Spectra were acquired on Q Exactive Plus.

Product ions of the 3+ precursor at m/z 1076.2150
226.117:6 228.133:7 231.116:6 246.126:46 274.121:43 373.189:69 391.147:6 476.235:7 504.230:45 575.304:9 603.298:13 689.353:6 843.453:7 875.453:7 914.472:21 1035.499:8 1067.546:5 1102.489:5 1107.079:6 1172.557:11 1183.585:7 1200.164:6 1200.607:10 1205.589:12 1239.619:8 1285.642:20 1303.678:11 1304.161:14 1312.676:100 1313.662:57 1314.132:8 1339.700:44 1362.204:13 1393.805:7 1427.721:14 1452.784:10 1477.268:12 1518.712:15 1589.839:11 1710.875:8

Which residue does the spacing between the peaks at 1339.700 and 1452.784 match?
The interval measures 113.084 and matches leucine or isoleucine (L/I), residue mass 113.084.

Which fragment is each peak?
{"226.117": "int(PQ)", "231.116": "int(VM)", "246.126": "a2", "274.121": "b2", "373.189": "b3", "476.235": "a4", "504.230": "b4", "575.304": "a5", "603.298": "b5", "914.472": "y7", "1107.079": "y19++", "1172.557": "b10", "1304.161": "y22-NH3++", "1312.676": "y22++", "1339.700": "y11", "1362.204": "y23++", "1427.721": "y24++", "1452.784": "y12", "1477.268": "y25++", "1589.839": "y13"}

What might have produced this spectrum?
- C[Carbamidomethyl]IVMVPQWGTHQTVHLPSQLPQHEYLK, probability 0.99

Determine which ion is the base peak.
The peak at m/z 1312.676 is assigned to y22++, which represents the last 22 residues (PQWGTHQTVHLPSQLPQHEYLK), charge 2+.

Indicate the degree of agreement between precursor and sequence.
theoretical_mz=1076.2145; error=+0.5 ppm.

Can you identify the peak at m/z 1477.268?
m/z 1477.268 is labelled y25++, which refers to the last 25 residues (VMVPQWGTHQTVHLPSQLPQHEYLK), charge 2+.

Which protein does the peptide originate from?
Pre-mRNA-processing-splicing factor 8 (Prpf8, Q99PV0), residues 2144 to 2170.